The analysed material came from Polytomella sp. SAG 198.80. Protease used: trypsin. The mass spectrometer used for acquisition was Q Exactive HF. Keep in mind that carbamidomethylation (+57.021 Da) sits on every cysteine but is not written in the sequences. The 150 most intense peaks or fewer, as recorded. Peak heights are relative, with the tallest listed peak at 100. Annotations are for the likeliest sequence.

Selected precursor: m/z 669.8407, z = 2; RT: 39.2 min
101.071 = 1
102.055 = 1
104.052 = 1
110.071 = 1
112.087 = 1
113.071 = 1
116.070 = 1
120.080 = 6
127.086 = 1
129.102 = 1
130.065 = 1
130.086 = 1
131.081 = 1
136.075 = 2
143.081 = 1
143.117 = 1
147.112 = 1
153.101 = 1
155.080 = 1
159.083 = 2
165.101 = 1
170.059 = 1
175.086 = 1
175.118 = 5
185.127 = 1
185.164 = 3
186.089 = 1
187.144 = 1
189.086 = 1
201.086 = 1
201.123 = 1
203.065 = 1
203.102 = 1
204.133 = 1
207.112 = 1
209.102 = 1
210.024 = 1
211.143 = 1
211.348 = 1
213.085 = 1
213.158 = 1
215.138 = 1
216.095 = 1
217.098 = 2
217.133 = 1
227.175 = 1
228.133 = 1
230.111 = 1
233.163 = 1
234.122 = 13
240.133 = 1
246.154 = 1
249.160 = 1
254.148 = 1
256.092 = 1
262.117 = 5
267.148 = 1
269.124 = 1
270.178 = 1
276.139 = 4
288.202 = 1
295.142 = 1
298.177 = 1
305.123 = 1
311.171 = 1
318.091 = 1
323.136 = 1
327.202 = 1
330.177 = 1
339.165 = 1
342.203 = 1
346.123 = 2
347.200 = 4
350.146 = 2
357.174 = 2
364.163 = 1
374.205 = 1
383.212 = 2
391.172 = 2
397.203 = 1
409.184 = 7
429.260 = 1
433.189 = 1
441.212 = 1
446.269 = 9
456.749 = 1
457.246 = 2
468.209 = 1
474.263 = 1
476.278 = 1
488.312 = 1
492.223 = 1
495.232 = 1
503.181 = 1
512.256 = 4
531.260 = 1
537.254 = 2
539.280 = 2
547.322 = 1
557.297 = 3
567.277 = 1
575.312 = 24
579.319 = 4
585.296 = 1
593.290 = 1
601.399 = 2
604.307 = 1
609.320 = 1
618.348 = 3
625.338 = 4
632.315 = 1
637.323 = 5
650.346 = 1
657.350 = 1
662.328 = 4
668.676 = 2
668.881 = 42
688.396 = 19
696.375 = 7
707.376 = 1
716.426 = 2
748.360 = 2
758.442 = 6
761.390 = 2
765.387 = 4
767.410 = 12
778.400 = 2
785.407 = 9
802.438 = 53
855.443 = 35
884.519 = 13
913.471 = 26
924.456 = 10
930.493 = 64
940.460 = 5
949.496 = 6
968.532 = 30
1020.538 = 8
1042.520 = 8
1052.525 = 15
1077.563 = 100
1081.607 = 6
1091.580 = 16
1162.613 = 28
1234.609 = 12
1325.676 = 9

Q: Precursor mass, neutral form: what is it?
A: The expression (m/z − 1.00728) × 2 evaluates to 1337.667 Da.

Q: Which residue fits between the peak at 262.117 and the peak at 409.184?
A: Between the peaks lies a gap of 147.067, matching phenylalanine (F), for which the residue mass is 147.068.

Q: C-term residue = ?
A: R = arginine.

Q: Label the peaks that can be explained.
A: y1 +R 175.118, y3 +AT 347.200, y4 +V 446.269, y5 +E 575.312, y6 +I 688.396, y7 +N 802.438, y8 +Q 930.493, y9 +F 1077.563, y9(2+) 539.280, b2 +NF 262.117, b3 +F 409.184, y3-17 330.177, y5-18 557.297, y7-17 785.407, y8-17 913.471, y8-18(2+) 456.749, y10-17(2+) 604.307, b3-18 391.172, a2 234.122, internal-NI 228.133, internal-FF-28 267.148, internal-FF 295.142, internal-NIE-18 339.165, internal-IEV 342.203, internal-NIE 357.174, immonium Q 101.071, immonium E 102.055, immonium R-17 112.087, immonium F 120.080

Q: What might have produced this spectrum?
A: NFFQNIEVATR - 99%
Probable co-eluting peptide: VLGLINTHAAAALQYGIER (3+), giving b2 213.158, b3 270.178, y4 474.263, y5 637.323, y6 765.387, y9 1020.538, y10 1091.580, y11 1162.613